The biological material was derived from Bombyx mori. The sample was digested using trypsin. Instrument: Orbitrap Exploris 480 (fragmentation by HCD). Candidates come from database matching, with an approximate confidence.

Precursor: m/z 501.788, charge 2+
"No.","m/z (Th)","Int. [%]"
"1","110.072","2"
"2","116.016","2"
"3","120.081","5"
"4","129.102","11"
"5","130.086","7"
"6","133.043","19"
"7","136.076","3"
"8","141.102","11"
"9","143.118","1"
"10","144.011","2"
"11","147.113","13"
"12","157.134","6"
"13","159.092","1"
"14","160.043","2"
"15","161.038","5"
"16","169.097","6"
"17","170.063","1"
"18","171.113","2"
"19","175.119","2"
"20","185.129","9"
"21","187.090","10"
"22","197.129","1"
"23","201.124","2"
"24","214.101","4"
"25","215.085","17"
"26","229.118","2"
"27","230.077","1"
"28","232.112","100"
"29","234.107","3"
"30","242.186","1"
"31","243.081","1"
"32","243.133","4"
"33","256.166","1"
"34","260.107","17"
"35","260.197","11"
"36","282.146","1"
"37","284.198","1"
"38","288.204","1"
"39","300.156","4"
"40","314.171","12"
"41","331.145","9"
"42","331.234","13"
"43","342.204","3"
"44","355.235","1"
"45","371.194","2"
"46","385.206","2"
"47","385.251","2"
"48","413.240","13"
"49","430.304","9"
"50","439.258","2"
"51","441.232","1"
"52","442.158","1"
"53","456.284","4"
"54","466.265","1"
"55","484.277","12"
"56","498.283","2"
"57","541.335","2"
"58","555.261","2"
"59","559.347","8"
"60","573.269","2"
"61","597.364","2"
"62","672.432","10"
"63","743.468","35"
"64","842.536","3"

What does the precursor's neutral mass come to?
(m/z − 1.00728) × 2 = 1001.561 Da.

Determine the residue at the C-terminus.
K, that is, lysine.

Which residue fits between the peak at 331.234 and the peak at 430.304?
The gap comes to 99.070. The residue that fits is valine (V), residue mass 99.068.

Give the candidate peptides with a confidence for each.
C(+57.02)VALEVALK
Confidence: 99%

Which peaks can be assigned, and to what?
a2 = 232.11, y7 = 743.47, a1 = 133.04, b2 = 260.11, internal-VALE = 413.24, y1 = 147.11, y3 = 331.23, internal-ALE = 314.17, y2 = 260.20, y1-H2O = 129.10, y6 = 672.43, internal-AL = 185.13, y4 = 430.30, b3 = 331.15, y5 = 559.35, y1-NH3 = 130.09, internal-AL-CO = 157.13, internal-EVA = 300.16, internal-LE = 243.13, y8 = 842.54, internal-LEV = 342.20, internal-EV = 229.12, y5-H2O = 541.34, internal-VA = 171.11, internal-EV-CO = 201.12, b5-H2O = 555.26, b5 = 573.27, y2-H2O = 242.19, internal-VA-CO = 143.12, internal-EVA-H2O = 282.15, internal-VAL = 284.20

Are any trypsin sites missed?
Zero.

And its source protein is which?
Short-chain dehydrogenease/reductase 2 (692845, Q2F651), residues 168 to 176.

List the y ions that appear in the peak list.
y1, y2, y3, y4, y5, y6, y7 and y8.